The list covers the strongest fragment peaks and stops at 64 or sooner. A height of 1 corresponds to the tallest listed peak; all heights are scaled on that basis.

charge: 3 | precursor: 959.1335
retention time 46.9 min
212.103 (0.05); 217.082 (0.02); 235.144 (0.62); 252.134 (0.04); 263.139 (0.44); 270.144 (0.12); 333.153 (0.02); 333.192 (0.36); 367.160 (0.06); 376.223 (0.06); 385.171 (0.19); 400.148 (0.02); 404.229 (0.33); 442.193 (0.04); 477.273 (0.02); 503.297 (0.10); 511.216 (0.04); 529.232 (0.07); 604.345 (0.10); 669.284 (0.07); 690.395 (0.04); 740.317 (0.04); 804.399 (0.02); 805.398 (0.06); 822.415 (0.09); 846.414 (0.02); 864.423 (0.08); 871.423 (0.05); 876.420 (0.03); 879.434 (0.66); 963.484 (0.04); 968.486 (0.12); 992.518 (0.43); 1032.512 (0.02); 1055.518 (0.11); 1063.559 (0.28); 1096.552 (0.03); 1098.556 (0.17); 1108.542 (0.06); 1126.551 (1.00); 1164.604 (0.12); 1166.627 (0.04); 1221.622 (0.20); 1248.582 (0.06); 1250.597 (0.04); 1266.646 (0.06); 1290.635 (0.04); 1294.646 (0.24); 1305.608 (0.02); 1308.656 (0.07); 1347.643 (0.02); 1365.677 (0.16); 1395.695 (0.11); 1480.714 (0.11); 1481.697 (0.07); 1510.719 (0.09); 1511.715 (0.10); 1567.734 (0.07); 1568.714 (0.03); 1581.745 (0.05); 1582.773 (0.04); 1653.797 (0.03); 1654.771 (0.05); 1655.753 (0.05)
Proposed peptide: YVLTGRYDSAPATDGSGTALGW(+31.99)TVAWK (confidence 0.90)
Calculated monoisotopic mass: 2874.3824 Da; Mass error: -1.3 ppm; Bond coverage: 21 of 26; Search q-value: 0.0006; Source protein: Streptavidin (P22629); Position in protein: 78-104; Neutral mass: 2874.379 Da; Residues the ladder does not order: Y1-V2, G5-R6, Y7-D8, P11-A12, W26-K27
Fragment matches: TD internal at 217.082, a2 at 235.144, PAT-18 internal at 252.134, b2 at 263.139, PAT internal at 270.144, y2 at 333.192, b3 at 376.223, PATD internal at 385.171, y3 at 404.229, PATDG internal at 442.193, b4 at 477.273, y4 at 503.297, y5 at 604.345, b6 at 690.395, y6-18 at 804.399, y6 at 822.415, y7 at 879.434, b8 at 968.486, y8 at 992.518, b9 at 1055.518, y9 at 1063.559, a10 at 1098.556, b10-18 at 1108.542, b10 at 1126.551, y10 at 1164.604, y11 at 1221.622, y24^2+ at 1250.597, a12 at 1266.646, y12-18 at 1290.635, b12 at 1294.646, y12 at 1308.656, y13 at 1365.677, b13 at 1395.695, y14 at 1480.714, b14 at 1510.719, b14 isotope at 1511.715, b15 at 1567.734, y15 at 1581.745, b16 at 1654.771

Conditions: Sample source (organism): Homo sapiens. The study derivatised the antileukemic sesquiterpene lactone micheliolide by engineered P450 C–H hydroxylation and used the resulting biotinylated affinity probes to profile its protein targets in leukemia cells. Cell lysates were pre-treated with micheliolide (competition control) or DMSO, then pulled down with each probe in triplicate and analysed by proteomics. Sample details: strain: M9-ENL1; material: cell lysate; extract: neutravidin pull-down with biotinylated micheliolide probe. Proteins were digested with trypsin. Instrument and fragmentation method: Q Exactive Plus, HCD.